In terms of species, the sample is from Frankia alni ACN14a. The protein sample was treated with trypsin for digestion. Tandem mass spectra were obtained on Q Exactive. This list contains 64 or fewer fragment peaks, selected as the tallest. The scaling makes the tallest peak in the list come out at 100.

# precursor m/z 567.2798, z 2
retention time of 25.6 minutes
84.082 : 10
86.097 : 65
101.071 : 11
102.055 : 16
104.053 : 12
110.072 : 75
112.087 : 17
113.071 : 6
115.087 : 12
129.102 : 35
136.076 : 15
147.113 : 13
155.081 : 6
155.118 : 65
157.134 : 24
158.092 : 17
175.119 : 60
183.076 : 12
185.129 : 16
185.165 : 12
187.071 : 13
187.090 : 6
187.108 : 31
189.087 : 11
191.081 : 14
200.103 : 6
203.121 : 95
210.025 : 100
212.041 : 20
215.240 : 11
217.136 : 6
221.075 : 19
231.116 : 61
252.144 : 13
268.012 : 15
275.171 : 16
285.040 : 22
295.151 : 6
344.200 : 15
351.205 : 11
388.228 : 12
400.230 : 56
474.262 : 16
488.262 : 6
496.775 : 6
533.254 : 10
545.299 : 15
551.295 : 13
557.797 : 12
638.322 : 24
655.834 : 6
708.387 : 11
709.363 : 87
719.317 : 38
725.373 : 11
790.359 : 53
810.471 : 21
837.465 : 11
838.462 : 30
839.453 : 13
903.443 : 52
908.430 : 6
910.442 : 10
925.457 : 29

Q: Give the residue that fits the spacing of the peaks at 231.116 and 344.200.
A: With a residue mass of 113.084, leucine or isoleucine (L/I) matches the gap of 113.084.

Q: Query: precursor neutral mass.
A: The expression (m/z − 1.00728) × 2 evaluates to 1132.545 Da.

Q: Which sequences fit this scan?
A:
#1 VMLAGEEEAGK | secure

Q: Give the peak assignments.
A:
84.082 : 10 immonium K-NH3
86.097 : 65 immonium L/I
101.071 : 11 unassigned
102.055 : 16 immonium E
104.053 : 12 immonium M
110.072 : 75 unassigned
112.087 : 17 unassigned
113.071 : 6 unassigned
115.087 : 12 unassigned
129.102 : 35 y1-H2O
136.076 : 15 unassigned
147.113 : 13 y1
155.081 : 6 unassigned
155.118 : 65 unassigned
157.134 : 24 unassigned
158.092 : 17 unassigned
175.119 : 60 unassigned
183.076 : 12 unassigned
185.129 : 16 unassigned
185.165 : 12 unassigned
187.071 : 13 unassigned
187.090 : 6 unassigned
187.108 : 31 y2-NH3
189.087 : 11 unassigned
191.081 : 14 unassigned
200.103 : 6 unassigned
203.121 : 95 a2
210.025 : 100 unassigned
212.041 : 20 unassigned
215.240 : 11 unassigned
217.136 : 6 unassigned
221.075 : 19 unassigned
231.116 : 61 b2
252.144 : 13 unassigned
268.012 : 15 unassigned
275.171 : 16 y3
285.040 : 22 unassigned
295.151 : 6 unassigned
344.200 : 15 b3
351.205 : 11 unassigned
388.228 : 12 unassigned
400.230 : 56 unassigned
474.262 : 16 unassigned
488.262 : 6 unassigned
496.775 : 6 unassigned
533.254 : 10 y5
545.299 : 15 unassigned
551.295 : 13 unassigned
557.797 : 12 unassigned
638.322 : 24 unassigned
655.834 : 6 unassigned
708.387 : 11 unassigned
709.363 : 87 unassigned
719.317 : 38 y7
725.373 : 11 unassigned
790.359 : 53 y8
810.471 : 21 unassigned
837.465 : 11 unassigned
838.462 : 30 unassigned
839.453 : 13 unassigned
903.443 : 52 y9
908.430 : 6 unassigned
910.442 : 10 unassigned
925.457 : 29 unassigned